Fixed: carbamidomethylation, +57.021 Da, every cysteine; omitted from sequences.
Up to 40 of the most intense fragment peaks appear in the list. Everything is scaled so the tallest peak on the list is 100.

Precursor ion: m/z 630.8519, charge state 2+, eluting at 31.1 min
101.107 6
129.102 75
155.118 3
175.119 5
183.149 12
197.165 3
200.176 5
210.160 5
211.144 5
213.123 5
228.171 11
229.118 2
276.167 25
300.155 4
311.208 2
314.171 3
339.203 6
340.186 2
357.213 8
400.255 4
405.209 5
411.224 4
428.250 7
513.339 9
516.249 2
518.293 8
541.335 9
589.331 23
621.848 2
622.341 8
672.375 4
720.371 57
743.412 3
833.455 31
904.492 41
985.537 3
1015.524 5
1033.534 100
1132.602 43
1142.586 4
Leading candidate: KVEAIMAIETR
Match probability: 0.99
Monoisotopic mass: 1259.6908 Da
Precursor error: -1.2 ppm
Matched intensity: 81%
Cleavages seen: 10 of 10
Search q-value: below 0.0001
Precursor neutral mass: 1259.689 Da
Residues whose order the peaks leave open: none
Marked peaks:
- y1+, 175.119
- y2+, 276.167
- y3+, 405.209
- y4+, 518.293
- y5+, 589.331
- y6+, 720.371
- y7+, 833.455
- y8+, 904.492
- y9+, 1033.534
- y10+, 1132.602
- b2+, 228.171
- b3+, 357.213
- b4+, 428.250
- b5+, 541.335
- b6+, 672.375
- b7+, 743.412
- b9+, 985.537
- y9-H2O+, 1015.524
- b2-H2O+, 210.160
- b2-NH3+, 211.144
- b3-H2O+, 339.203
- b3-NH3+, 340.186
- b4-NH3+, 411.224
- a1+, 101.107
- a2+, 200.176
- a4+, 400.255
- a5+, 513.339
- p-H2O++, 621.848
- p-NH3++, 622.341
- internal VE, 229.118
- internal VEA, 300.155
- internal EAI, 314.171

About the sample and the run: The origin of the sample is Prevotella intermedia ATCC 25611 = DSM 20706. Peptides were produced with trypsin as the protease. Acquisition was done on Orbitrap Fusion Lumos.